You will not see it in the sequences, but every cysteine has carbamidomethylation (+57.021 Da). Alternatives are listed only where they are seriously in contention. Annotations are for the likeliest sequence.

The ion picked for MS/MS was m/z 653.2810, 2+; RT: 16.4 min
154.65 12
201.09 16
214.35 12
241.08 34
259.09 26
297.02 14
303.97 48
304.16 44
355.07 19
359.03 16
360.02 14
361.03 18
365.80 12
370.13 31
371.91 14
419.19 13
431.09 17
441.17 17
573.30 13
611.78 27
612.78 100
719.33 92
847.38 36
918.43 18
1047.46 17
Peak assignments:
201.09 → internal EA
241.08 → b2-18
259.09 → b2
304.16 → y2
370.13 → b3-18
419.19 → y3
441.17 → b4-18
719.33 → y7
847.38 → y8
918.43 → y9
1047.46 → y10
Putative peptide: EEEAQGGSVDER (0.99)
Chemical formula: C50H80N16O25; Calculated monoisotopic mass: 1304.5481 Da; Precursor mass error: -0.5 ppm; Bond coverage: 6 of 11; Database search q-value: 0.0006; Protein: Zinc finger CCCH domain-containing protein 14 (ZC3H14, Q3ZC82); Protein positions: 414-425; Order not fixed by the main ion series: G6-V9, E11-R12

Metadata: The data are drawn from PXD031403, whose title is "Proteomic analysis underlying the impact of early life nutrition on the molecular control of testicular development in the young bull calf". Biological source: Bos taurus. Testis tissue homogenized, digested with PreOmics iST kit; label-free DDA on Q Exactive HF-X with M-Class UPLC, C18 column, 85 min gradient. Sample conditions: material: testes parenchyma. Digestion: trypsin. The method of fragmentation was HCD.